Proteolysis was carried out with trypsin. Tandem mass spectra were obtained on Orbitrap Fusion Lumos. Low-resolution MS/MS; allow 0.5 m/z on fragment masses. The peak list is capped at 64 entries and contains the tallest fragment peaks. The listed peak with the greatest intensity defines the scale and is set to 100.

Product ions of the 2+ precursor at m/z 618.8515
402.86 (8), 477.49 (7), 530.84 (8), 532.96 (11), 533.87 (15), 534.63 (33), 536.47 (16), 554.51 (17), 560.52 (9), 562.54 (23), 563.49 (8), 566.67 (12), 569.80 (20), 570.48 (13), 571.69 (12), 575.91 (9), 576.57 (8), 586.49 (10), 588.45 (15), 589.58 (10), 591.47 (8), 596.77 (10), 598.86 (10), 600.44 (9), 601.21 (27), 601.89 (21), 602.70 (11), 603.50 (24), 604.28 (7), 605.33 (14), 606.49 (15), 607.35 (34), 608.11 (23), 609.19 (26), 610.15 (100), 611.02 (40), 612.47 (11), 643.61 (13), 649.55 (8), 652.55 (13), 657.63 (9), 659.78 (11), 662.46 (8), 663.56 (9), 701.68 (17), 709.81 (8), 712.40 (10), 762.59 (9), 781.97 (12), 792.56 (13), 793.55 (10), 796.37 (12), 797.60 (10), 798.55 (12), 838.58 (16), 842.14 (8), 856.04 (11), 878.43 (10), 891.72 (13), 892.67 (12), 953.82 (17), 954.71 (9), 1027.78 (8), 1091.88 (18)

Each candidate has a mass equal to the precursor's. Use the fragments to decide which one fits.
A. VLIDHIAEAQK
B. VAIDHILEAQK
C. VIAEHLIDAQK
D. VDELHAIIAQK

B, VAIDHILEAQK.

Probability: 99%
Peak identities:
- y8++, 477.49
- b5+, 536.47
- y5+, 588.45
- precursor-H2O++, 610.15
- b6+, 649.55
- y6+, 701.68
- b7+, 762.59
- y7+, 838.58
- b8+, 891.72
- y8+, 953.82
- y8+ 13C, 954.71